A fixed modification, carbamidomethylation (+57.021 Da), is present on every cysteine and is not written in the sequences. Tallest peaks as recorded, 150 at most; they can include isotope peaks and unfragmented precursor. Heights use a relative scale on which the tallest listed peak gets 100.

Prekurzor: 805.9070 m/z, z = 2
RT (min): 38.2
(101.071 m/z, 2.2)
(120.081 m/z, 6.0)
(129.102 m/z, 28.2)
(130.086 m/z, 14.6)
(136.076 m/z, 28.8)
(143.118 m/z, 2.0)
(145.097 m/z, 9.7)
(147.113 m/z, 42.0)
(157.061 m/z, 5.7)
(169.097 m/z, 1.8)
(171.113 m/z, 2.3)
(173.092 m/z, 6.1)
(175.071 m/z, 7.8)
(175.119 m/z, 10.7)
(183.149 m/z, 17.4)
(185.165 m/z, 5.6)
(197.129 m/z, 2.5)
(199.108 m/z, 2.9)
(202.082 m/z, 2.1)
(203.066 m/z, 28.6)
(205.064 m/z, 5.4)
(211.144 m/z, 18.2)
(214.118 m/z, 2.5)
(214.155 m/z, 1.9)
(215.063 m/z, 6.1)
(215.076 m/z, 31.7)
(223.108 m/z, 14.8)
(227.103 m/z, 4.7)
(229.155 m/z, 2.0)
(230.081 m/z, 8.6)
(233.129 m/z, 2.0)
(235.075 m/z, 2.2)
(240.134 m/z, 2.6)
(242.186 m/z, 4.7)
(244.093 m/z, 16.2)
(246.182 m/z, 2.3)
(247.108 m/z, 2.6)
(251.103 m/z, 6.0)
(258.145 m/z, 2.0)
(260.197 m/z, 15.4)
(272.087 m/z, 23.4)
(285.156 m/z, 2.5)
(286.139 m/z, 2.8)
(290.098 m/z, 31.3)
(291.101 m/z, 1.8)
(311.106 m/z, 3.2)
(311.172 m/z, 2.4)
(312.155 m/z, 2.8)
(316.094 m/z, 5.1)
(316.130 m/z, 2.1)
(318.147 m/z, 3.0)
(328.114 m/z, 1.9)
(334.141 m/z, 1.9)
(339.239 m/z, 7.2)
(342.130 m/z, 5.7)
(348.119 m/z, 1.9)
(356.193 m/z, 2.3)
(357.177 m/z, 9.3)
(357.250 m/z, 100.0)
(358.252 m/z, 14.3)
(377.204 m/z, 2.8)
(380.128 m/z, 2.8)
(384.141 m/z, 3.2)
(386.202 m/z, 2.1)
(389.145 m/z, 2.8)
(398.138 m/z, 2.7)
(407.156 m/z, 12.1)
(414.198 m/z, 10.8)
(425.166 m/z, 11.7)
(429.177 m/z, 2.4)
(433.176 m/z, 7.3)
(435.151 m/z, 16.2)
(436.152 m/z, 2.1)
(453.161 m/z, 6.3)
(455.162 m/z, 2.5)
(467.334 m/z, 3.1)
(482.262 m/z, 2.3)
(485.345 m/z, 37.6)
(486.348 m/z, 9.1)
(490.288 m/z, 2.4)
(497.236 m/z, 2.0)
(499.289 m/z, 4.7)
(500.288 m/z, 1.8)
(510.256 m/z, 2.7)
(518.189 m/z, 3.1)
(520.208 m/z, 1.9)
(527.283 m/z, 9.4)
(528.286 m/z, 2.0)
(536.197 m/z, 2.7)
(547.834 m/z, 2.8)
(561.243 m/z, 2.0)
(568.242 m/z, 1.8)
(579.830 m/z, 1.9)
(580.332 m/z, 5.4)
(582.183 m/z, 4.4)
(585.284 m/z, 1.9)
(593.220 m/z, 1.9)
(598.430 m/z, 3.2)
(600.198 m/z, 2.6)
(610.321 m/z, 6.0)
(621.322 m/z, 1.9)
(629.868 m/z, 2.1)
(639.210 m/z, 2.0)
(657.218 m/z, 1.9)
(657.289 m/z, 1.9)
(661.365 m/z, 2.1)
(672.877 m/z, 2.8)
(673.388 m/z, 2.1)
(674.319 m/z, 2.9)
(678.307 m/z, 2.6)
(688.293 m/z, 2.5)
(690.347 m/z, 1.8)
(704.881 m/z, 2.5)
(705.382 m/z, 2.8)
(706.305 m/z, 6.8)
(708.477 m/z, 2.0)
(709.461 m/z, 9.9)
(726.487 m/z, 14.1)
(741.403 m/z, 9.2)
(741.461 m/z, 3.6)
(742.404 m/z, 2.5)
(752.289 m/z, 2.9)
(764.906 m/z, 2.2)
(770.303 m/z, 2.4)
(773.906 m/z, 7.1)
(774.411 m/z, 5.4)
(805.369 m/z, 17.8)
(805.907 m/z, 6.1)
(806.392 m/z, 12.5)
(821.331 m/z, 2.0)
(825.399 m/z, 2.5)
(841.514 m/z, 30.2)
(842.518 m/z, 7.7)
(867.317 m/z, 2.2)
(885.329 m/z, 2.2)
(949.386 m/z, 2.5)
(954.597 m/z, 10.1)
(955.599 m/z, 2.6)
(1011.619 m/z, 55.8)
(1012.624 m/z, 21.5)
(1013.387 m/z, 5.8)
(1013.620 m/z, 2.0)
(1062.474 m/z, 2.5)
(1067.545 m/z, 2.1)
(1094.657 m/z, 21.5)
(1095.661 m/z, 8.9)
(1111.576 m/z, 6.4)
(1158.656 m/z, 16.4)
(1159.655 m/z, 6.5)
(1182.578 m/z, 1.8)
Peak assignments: 147.113 y1; 260.197 y2; 357.250 y3; 485.345 y4; 598.430 y5; 726.487 y6; 841.514 y7; 954.597 y8; 1011.619 y9; 1158.656 y10; 579.830 y10++; 661.365 y11++; 704.881 y12++; 203.066 b2; 290.098 b3; 453.161 b4; 600.198 b5; 657.218 b6; 770.303 b7; 885.329 b8; 1013.387 b9; 129.102 y1-H2O; 130.086 y1-NH3; 242.186 y2-H2O; 339.239 y3-H2O; 467.334 y4-H2O; 709.461 y6-NH3; 1094.657 y10-CH4SO; 547.834 y10-CH4SO++; 672.877 y12-CH4SO++; 272.087 b3-H2O; 435.151 b4-H2O; 536.197 b5-CH4SO; 582.183 b5-H2O; 593.220 b6-CH4SO; 639.210 b6-H2O; 706.305 b7-CH4SO; 752.289 b7-H2O; 821.331 b8-CH4SO; 867.317 b8-H2O; 949.386 b9-CH4SO; 1062.474 b10-CH4SO; 175.071 a2; 425.166 a4; 773.906 p-CH4SO++; 805.907 p++; 143.118 internal GL-CO; 171.113 internal GL; 183.149 internal PL-CO; 205.064 internal M(+15.99)G; 211.144 internal PL; 223.108 internal SY-CO; 244.093 internal DQ; 251.103 internal SY; 286.139 internal GLD; 311.106 internal YM(+15.99); 318.147 internal M(+15.99)GL; 357.177 internal LDQ; 380.128 internal SYM(+15.99)-H2O; 398.138 internal SYM(+15.99); 414.198 internal GLDQ; 433.176 internal M(+15.99)GLD; 455.162 internal SYM(+15.99)G; 101.071 immonium Q; 136.076 immonium Y; 291.101 b3 iso1; 358.252 y3 iso1; 436.152 b4-H2O iso1; 486.348 y4 iso1; 705.382 y12++ iso1; 774.411 p-CH4SO++ iso1; 842.518 y7 iso1; 955.599 y8 iso1; 1012.624 y9 iso1; 1013.620 y9 iso2; 1095.661 y10-CH4SO iso1; 1159.655 y10 iso1
Peptide call: SDSYM(+15.99)GLDQIKPLK
Probability correct: 99%
Chemical formula: C70H115N17O24S
Error: -1.7 ppm
Explained intensity: 73%
Cleavages seen: 12 of 13
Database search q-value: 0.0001
Protein: Translocation protein SEC63 homolog (SEC63, Q9UGP8)

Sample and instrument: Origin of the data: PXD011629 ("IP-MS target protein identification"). Recorded for this sample: material: SDS-PAGE gel band of immunoprecipitate; treatment: immunoprecipitation with monoclonal antibody; extract: antibody pull-down, in-gel digest. Enzyme: trypsin. The data were collected using HCD fragmentation.